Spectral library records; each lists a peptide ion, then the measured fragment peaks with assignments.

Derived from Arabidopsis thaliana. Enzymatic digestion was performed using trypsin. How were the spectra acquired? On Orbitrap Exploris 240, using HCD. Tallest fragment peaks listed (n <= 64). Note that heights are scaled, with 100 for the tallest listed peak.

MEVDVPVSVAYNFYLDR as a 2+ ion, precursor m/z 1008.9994
BEGIN PEAKS
110.0719 (int. 4)
120.0813 (int. 12) "Imm-F"
129.1030 (int. 6)
136.0760 (int. 12) "Imm-Y"
147.1132 (int. 6)
159.0926 (int. 5)
160.5308 (int. 4)
169.1343 (int. 11) "internal VP-CO"
175.0876 (int. 4)
175.1194 (int. 20) "y1"
183.1498 (int. 5)
187.1085 (int. 4) "internal VS"
188.0739 (int. 4)
197.1293 (int. 8) "internal VP"
201.1245 (int. 4)
215.1036 (int. 6) "internal VD"
215.1396 (int. 6)
226.5698 (int. 4)
226.5998 (int. 9)
233.0963 (int. 14) "a2"
235.1084 (int. 4) "internal AY"
243.1344 (int. 4)
261.0916 (int. 57) "b2"
268.1685 (int. 4)
282.1111 (int. 4)
284.1639 (int. 4)
300.1207 (int. 5)
301.1896 (int. 3)
306.1465 (int. 5)
314.1739 (int. 4) "internal VDV"
315.1398 (int. 5)
326.1353 (int. 5) "internal EVD-H2O"
344.1463 (int. 9) "internal EVD"
346.1448 (int. 5)
360.1596 (int. 13) "b3"
398.2419 (int. 4)
443.2175 (int. 5) "internal EVDV"
475.1865 (int. 45) "b4"
529.2316 (int. 5)
546.2634 (int. 8) "a5"
574.2524 (int. 8) "b5"
583.3496 (int. 5)
674.3273 (int. 3)
722.8719 (int. 4)
827.4105 (int. 4) "y6"
857.3915 (int. 5)
861.4174 (int. 3)
990.4692 (int. 10) "y7"
1061.5082 (int. 17) "y8"
1112.5668 (int. 4)
1160.5759 (int. 6) "y9"
1245.5265 (int. 8)
1247.6093 (int. 19) "y10"
1280.7012 (int. 4)
1344.5970 (int. 5)
1346.6707 (int. 5) "y11"
1426.7380 (int. 4)
1443.7343 (int. 100) "y12"
1446.7556 (int. 3)
1482.7051 (int. 3)
1543.7836 (int. 4)
1587.7062 (int. 3)
1657.8264 (int. 4) "y14"
1658.8226 (int. 4) "y14 isotope"
END PEAKS
Assignment confidence: 99%

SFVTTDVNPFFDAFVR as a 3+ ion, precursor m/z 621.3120
BEGIN PEAKS
110.0720 (int. 14)
116.0704 (int. 5)
120.0810 (int. 100) "Imm-F"
129.1027 (int. 45)
130.0659 (int. 11)
130.0865 (int. 10)
136.0763 (int. 22)
143.1176 (int. 20)
147.1138 (int. 8)
150.5145 (int. 5)
155.0826 (int. 8)
157.0977 (int. 18)
159.0919 (int. 14)
169.0965 (int. 5)
171.1129 (int. 9)
173.1288 (int. 6)
175.1199 (int. 8) "y1"
183.1137 (int. 6)
183.1501 (int. 15)
187.0878 (int. 5)
187.1446 (int. 5)
197.1304 (int. 9)
199.1797 (int. 5)
201.1243 (int. 15)
207.1135 (int. 64) "a2"
211.1447 (int. 5)
215.1407 (int. 7)
217.1344 (int. 14)
226.5901 (int. 41)
235.1094 (int. 29) "b2"
242.1512 (int. 5)
243.1337 (int. 5)
245.1285 (int. 10)
263.1046 (int. 6)
286.1426 (int. 13)
301.1890 (int. 15)
302.1496 (int. 5)
398.2419 (int. 4)
417.2002 (int. 5) "internal VTTD"
442.2755 (int. 5)
490.3099 (int. 5)
492.2939 (int. 10) "y4"
499.7665 (int. 4) "y8^2+"
500.2629 (int. 5)
510.2232 (int. 5)
547.3245 (int. 15)
607.3220 (int. 12) "y5"
631.5341 (int. 4)
754.3889 (int. 30) "y6"
868.4056 (int. 4)
901.4562 (int. 12) "y7"
998.5145 (int. 23) "y8"
1112.5487 (int. 6) "y9"
1113.5603 (int. 7) "y9 isotope"
1123.5532 (int. 5)
1201.6626 (int. 8)
1202.6422 (int. 8)
END PEAKS
Assignment confidence: 99%